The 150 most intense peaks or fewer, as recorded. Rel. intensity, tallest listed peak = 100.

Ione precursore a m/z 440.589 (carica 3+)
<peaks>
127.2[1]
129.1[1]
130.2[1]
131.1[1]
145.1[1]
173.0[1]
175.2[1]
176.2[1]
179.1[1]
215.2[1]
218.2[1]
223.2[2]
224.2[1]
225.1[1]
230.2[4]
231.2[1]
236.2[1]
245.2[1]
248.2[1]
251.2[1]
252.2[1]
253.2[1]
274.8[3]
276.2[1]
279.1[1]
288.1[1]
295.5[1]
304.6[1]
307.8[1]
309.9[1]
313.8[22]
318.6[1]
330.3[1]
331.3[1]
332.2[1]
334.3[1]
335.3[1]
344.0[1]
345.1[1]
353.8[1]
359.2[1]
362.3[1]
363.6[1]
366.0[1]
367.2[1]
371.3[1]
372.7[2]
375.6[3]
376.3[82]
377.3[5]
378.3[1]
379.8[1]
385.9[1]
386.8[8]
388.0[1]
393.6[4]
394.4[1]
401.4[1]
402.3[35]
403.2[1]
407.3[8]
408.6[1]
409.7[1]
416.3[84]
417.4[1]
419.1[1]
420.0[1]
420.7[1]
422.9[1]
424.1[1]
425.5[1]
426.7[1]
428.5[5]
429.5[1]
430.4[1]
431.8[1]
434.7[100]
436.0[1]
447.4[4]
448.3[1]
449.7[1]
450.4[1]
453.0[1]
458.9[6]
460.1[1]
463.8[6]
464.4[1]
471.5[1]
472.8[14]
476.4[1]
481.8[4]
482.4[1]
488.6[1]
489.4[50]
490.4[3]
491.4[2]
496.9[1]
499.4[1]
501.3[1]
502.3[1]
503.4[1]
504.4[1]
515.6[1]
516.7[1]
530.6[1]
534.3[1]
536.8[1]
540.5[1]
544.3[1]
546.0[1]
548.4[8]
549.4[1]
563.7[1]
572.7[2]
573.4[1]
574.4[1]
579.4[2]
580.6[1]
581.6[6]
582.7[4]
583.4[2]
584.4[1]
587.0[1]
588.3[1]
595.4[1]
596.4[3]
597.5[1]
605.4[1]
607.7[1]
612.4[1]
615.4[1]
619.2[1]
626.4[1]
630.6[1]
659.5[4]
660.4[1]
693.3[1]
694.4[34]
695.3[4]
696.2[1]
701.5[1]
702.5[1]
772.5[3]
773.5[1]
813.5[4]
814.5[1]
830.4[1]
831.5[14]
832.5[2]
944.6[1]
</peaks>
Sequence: (+229.16)-MEGFHIK(+229.16)
Probability correct: 95%
Intensity explained: 56%
Cleavages seen: 3 of 6
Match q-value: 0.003
Protein: Xin actin-binding repeat-containing protein 2 (XIRP2, A4UGR9)
Species: Homo sapiens
Measured neutral mass: 1318.745 Da
Order taken from the database: M1-F4
Ion assignments: 376.3 y1 | 489.4 y2 | 313.8 y3^2 | 694.4 b4 | 831.5 b5 | 472.8 b6^2 | 463.8 b6-H2O^2 | 434.7 precursor-H2O^3 | 377.3 y1 M+1 | 695.3 b4 M+1 | 832.5 b5 M+1

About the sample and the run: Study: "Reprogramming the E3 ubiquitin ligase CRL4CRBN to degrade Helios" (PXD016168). The sample originates from Homo sapiens. Sample details: run type: fraction series; strain: Jurkat; material: cells; health: T-cell acute lymphoblastic leukemia cell line; time: 4 hours; tmt channels: vehicle (DMSO) x3, ALV1 1 µM, ALV2 1 µM; fraction: 17. The digestion used trypsin. The instrument in this experiment was Orbitrap Fusion Lumos; ions were fragmented by CID. MS2 resolution: low (0.5 m/z tolerance).